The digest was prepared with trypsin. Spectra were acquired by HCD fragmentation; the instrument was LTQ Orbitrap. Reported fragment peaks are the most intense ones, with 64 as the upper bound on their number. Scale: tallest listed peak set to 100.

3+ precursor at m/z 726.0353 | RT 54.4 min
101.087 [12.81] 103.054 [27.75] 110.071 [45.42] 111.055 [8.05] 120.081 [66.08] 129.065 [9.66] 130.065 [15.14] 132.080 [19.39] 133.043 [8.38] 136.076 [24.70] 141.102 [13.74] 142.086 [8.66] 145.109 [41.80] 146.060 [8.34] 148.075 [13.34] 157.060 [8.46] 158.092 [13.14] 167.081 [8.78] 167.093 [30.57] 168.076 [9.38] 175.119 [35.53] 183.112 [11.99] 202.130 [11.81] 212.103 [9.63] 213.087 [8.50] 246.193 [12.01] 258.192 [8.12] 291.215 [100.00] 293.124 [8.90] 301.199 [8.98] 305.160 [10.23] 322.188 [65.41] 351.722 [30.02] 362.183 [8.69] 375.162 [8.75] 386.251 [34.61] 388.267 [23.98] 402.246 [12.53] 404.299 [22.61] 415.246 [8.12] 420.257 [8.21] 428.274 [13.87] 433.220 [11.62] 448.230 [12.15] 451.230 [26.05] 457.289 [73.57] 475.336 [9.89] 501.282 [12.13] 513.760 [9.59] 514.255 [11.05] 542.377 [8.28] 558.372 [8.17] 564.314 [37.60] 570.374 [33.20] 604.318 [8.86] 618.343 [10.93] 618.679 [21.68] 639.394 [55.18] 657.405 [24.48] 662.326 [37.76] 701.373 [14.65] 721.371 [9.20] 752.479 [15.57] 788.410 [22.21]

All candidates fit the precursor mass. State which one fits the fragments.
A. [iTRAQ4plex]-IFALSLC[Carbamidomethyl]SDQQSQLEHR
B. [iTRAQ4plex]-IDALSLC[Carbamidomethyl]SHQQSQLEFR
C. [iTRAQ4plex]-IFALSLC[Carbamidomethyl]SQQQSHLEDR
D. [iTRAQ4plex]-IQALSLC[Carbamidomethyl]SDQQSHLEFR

Candidate D. Totals of matched b and y ions: 2 for A, 5 for B, 2 for C and 11 for D.

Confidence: 99%
Explained peaks: 110.071 [Imm-H], 120.081 [Imm-F], 133.043 [Imm-C(cam)], 145.109 [cleaved tag], 158.092 [y1-17], 175.119 [y1], 258.192 [b1], 305.160 [y2-17], 322.188 [y2], 386.251 [b2], 433.220 [y3-18], 451.230 [y3], 457.289 [b3], 513.760 [y8-18^2], 514.255 [y8-17^2], 542.377 [a4], 564.314 [y4], 570.374 [b4], 639.394 [b5-18], 657.405 [b5], 701.373 [y5], 752.479 [b6-18], 788.410 [y6]